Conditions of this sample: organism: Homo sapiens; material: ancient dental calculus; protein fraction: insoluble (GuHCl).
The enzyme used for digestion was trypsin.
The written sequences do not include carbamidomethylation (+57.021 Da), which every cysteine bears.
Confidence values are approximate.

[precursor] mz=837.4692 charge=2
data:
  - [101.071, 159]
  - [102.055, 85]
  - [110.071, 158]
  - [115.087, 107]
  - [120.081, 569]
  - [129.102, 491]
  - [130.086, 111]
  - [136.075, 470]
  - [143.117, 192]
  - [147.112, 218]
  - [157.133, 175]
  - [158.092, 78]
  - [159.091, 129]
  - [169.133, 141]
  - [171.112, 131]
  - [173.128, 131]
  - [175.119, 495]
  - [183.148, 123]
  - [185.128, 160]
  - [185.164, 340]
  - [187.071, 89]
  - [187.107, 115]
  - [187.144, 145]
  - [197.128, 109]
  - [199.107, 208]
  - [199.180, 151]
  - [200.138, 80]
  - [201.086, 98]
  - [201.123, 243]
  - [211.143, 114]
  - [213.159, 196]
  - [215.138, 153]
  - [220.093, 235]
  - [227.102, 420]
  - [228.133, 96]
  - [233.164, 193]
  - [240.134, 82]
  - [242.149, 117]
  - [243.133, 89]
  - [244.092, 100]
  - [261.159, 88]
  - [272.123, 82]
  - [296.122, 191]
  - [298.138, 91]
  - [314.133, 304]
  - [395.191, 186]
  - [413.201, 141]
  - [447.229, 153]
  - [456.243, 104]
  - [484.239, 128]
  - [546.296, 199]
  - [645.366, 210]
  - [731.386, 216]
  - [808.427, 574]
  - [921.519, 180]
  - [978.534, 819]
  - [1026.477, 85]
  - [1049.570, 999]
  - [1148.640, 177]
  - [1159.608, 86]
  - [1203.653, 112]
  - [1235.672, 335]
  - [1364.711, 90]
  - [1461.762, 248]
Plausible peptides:
* VLPESVAGLYVVGGASR [almost certain]
Modified residues: none | Calculated monoisotopic mass: 1672.9148 Da | Mass error: +5.4 ppm | Matched intensity: 61% | Bond coverage: 12 of 16 | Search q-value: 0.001 | Order taken from the database: V1-L2, G13-S16
Ion assignments: 102.055 [immonium E], 136.075 [immonium Y], 143.117 [VA-CO internal], 158.092 [y(1)-NH3], 171.112 [VA internal], 175.119 [y(1)], 183.148 [LP-CO internal], 185.164 [a(2)], 187.107 [SV internal], 199.107 [PE-CO internal], 211.143 [LP internal], 213.159 [b(2)], 227.102 [PE internal], 228.133 [VAG internal], 242.149 [AGL internal], 296.122 [PES-H2O internal], 314.133 [PES internal], 413.201 [PESV internal], 447.229 [y(5)], 484.239 [PESVA internal], 546.296 [y(6)], 645.366 [y(7)], 731.386 [y(15) 2+], 808.427 [y(8)], 921.519 [y(9)], 978.534 [y(10)], 1049.570 [y(11)], 1148.640 [y(12)], 1235.672 [y(13)], 1364.711 [y(14)], 1461.762 [y(15)]